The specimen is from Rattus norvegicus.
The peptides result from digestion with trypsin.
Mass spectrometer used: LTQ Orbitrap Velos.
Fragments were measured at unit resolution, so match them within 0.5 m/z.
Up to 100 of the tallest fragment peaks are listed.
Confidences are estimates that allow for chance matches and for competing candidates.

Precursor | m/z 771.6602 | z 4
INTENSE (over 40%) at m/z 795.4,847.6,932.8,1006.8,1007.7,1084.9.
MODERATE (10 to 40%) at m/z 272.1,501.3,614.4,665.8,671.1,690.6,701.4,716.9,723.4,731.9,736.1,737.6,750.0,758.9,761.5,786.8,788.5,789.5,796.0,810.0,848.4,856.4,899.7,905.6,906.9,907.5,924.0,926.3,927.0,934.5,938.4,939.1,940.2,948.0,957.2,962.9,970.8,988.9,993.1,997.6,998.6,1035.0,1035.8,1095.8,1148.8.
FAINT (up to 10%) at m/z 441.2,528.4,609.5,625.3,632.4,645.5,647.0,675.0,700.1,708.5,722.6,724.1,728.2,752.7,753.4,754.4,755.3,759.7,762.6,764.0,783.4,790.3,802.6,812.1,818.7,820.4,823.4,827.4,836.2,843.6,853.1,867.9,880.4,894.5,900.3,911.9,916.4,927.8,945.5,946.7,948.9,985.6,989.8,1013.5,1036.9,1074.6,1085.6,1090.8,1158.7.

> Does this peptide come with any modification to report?
Modifications to report: none.

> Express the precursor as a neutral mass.
The value is 3082.612 Da, the product of (m/z − 1.00728) and 4.

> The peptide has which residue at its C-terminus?
Arginine, symbol R.

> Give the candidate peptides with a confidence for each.
  SHEILGISDPQTLAHVLTVGVQSSLNDPR | 99%

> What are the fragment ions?
272.1: y2, 501.3: y4, 614.4: y5, 701.4: y6, 731.9: b14++, 788.5: y7, 795.4: b23+++, 906.9: b17++, 916.4: y8, 934.5: b9-H2O, 938.4: b27+++, 957.2: b18++, 1006.8: b19++, 1035.0: b20++, 1084.9: b21++, 1148.8: b22++

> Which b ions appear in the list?
b14, b17, b18, b19, b20, b21, b22, b23 and b27.

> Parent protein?
Retinol-binding protein 3 (Rbp3, G3V8Q4), residues 58 to 86; number of other genes with the same peptide: 1.

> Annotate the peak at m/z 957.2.
The ion at m/z 957.2 is b18++, corresponding to the first 18 residues (SHEILGISDPQTLAHVLT), charge 2+.

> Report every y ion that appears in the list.
y2, y4, y5, y6, y7 and y8.